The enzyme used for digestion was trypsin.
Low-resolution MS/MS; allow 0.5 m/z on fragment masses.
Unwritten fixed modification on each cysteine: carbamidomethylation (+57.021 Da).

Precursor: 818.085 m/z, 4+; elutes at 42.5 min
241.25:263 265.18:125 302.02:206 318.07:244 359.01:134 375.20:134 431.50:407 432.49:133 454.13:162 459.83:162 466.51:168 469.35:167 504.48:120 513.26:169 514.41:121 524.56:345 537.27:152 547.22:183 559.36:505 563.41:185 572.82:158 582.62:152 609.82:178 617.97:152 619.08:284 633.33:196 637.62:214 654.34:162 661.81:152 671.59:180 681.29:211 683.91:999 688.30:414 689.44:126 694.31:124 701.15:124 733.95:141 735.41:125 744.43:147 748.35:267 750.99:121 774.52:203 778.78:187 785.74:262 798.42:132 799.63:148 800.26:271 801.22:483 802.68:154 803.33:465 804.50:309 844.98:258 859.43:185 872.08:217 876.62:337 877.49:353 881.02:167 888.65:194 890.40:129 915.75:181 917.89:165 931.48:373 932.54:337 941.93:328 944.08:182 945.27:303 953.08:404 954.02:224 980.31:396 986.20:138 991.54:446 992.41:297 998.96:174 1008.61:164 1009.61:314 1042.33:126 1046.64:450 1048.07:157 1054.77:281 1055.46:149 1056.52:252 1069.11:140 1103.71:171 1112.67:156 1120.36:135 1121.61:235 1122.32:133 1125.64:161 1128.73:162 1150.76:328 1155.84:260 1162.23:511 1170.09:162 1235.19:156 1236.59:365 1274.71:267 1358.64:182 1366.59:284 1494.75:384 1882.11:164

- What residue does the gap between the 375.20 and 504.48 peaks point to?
  Gap of 129.28 observed, consistent with residue mass 129.04 for glutamate (E).

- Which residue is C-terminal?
  Lysine, written K.

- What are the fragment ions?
  431.50: y4
559.36: y5
688.30: y6
803.33: y7
931.48: y8
466.51: y8²⁺
1046.64: y9
1274.71: y11
888.65: y15²⁺
953.08: y16²⁺
375.20: b3
504.48: b4
633.33: b5
877.49: b7
1236.59: b10
619.08: b10²⁺
1494.75: b12
876.62: b14²⁺
1112.67: b18²⁺
1170.09: b19²⁺
744.43: b6-H2O
859.43: b7-H2O
1103.71: b18-H2O²⁺
432.49: y4 M+1
689.44: y6 M+1
804.50: y7 M+1

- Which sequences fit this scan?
  KFVEEEDDDEEEEEENLDDQDEQGNLK, 99%

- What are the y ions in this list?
  y4, y5, y6, y7, y8, y9, y11, y15 and y16.

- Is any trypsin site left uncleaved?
  Cleavage was missed after K1, for a total of 1.

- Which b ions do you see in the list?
  b3, b4, b5, b7, b10, b12, b14, b18 and b19.

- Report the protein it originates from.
  Transcription elongation factor SPT6 (SUPT6H, Q7KZ85), residues 29 to 55.